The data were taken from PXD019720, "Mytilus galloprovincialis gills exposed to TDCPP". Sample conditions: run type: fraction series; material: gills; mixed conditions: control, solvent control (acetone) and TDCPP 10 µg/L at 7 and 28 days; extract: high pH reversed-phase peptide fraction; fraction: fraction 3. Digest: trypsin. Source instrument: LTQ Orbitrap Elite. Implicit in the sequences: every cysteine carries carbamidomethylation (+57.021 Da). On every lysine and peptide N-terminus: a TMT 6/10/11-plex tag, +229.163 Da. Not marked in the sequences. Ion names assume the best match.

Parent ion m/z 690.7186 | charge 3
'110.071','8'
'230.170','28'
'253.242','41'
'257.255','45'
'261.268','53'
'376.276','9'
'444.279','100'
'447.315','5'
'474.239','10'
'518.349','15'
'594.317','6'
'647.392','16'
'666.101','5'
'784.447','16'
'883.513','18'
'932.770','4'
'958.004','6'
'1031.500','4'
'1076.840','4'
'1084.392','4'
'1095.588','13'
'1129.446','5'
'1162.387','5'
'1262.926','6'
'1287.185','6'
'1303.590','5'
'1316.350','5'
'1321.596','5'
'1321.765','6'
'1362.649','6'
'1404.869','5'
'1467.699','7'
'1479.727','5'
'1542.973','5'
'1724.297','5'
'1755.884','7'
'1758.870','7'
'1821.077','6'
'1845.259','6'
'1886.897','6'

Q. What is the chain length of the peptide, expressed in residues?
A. 13 residues in total.

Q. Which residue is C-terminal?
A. K (lysine).

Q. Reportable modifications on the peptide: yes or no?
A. No.

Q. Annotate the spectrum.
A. [(376.276, "y1"), (447.315, "y2"), (518.349, "y3"), (647.392, "y4"), (784.447, "y5"), (883.513, "y6"), (1095.588, "y8"), (474.239, "b2"), (594.317, "b7++"), (110.071, "imm H"), (230.170, "whole tag")]

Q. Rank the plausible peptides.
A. EDSGKPDVHEAAK
Est. probability: 99%

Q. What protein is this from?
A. Heterogeneous nuclear ribonucleoprotein A1/A3 (MGAL_10B015944, A0A8B6D225), residues 117 to 129.

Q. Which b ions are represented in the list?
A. b2 and b7.